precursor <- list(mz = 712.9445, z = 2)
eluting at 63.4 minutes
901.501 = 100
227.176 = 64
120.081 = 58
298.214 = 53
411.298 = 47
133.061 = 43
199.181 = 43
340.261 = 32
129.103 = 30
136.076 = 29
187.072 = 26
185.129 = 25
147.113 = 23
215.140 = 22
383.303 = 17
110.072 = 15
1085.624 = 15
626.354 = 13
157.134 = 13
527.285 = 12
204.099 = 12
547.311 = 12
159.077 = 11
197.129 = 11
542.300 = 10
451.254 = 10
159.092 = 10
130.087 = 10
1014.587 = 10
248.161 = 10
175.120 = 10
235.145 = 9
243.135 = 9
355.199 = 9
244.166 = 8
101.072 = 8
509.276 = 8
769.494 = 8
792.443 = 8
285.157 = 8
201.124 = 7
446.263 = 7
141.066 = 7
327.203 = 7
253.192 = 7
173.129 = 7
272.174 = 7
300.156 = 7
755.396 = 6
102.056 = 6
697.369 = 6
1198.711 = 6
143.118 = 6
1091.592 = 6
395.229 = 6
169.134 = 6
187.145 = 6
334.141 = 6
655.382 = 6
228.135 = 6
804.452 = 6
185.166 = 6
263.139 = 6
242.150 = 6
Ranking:
1. ILIAIPSGITAVEK, 99%
Formula: C66H117N15O19
Monoisotopic mass: 1423.8650 Da
Explained intensity: 51%
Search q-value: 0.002
Matched peaks: immonium E (102.06); y(1)-H2O (129.10); y(1)-NH3 (130.09); y(1) (147.11); a(2) (199.18); b(2) (227.18); internal-LIA (298.21); internal-AVE (300.16); b(3) (340.26); internal-IPSG (355.20); a(4) (383.30); b(4) (411.30); y(4) (446.26); y(9)++ (451.25); internal-PSGITA (527.29); y(5) (547.31); y(8) (804.45); y(9) (901.50); y(10) (1014.59); y(11) (1085.62); y(12) (1198.71)

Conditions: Experimental condition: material: groundwater filter biomass (0.2 µm); setting: karstic carbonate rock aquifer groundwater; extract: phenol-chloroform protein extract, in-gel tryptic digest. The proteins underwent trypsin digestion. MS2 spectra: HCD, acquired on Q Exactive HF.